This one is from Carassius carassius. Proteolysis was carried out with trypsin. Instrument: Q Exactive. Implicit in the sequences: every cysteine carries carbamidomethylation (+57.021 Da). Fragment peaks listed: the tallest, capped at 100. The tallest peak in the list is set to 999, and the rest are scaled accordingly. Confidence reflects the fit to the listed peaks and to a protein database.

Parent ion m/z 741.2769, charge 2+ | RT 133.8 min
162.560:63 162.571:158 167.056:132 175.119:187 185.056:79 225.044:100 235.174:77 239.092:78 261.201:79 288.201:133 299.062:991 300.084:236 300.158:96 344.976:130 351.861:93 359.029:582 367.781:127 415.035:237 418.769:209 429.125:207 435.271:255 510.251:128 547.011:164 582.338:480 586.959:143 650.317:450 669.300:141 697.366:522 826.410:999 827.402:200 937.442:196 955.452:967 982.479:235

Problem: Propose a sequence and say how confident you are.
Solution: DS[Phospho]DEEEDFFLR
Chance of being right: 0.99
Other contenders: none

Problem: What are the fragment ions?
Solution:
| m/z | ion |
|---|---|
| 175.119 | y(1) |
| 185.056 | b(2)-H3PO4 |
| 288.201 | y(2) |
| 300.084 | b(3)-H3PO4 |
| 429.125 | b(4)-H3PO4 |
| 435.271 | y(3) |
| 582.338 | y(4) |
| 697.366 | y(5) |
| 826.410 | y(6) |
| 937.442 | y(7)-H2O |
| 955.452 | y(7) |